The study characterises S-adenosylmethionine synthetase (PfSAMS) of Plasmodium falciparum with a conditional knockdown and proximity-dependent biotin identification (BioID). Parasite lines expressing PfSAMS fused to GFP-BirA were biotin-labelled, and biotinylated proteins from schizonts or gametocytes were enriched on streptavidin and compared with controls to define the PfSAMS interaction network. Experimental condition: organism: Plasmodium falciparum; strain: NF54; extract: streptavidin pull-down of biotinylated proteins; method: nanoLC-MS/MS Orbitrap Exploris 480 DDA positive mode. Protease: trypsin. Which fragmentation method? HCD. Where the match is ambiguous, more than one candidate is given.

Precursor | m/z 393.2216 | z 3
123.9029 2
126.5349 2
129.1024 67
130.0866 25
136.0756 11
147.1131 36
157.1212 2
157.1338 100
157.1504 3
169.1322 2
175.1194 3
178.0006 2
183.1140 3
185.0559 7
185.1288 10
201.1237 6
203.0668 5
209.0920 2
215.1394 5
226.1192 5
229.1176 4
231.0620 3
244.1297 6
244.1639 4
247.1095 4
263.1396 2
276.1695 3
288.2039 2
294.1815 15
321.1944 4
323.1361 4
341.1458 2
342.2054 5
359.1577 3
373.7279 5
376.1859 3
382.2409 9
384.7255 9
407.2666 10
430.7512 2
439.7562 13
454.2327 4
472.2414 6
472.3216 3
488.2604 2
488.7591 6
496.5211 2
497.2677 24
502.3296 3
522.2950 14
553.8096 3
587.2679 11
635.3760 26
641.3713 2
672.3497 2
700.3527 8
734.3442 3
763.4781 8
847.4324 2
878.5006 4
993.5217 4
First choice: AIDDKIDLFK
Confidence: very strong
Modified residues: none | Elemental formula: C54H88N12O17 | Calculated monoisotopic mass: 1176.6390 Da | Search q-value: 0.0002 | Measured neutral mass: 1176.643 Da | Residues the ladder does not order: none
Identified fragments:
m/z 129.1024: y1-H2O
m/z 130.0866: y1-NH3
m/z 147.1131: y1
m/z 157.1338: a2
m/z 185.1288: b2
m/z 201.1237: internal ID-CO
m/z 203.0668: internal DD-CO
m/z 229.1176: internal ID
m/z 231.0620: internal DD
m/z 244.1297: internal DK
m/z 263.1396: b5-H2O++
m/z 276.1695: y2-H2O
m/z 294.1815: y2
m/z 342.2054: internal IDL
m/z 359.1577: internal DDK
m/z 373.7279: y6-NH3++
m/z 376.1859: internal DLF
m/z 382.2409: y6++
m/z 407.2666: y3
m/z 430.7512: y7-H2O++
m/z 439.7562: y7++
m/z 472.2414: internal IDDK
m/z 488.2604: y8-H2O++
m/z 488.7591: y8-NH3++
m/z 497.2677: y8++
m/z 522.2950: y4
m/z 553.8096: y9++
m/z 635.3760: y5
m/z 763.4781: y6
m/z 878.5006: y7
m/z 993.5217: y8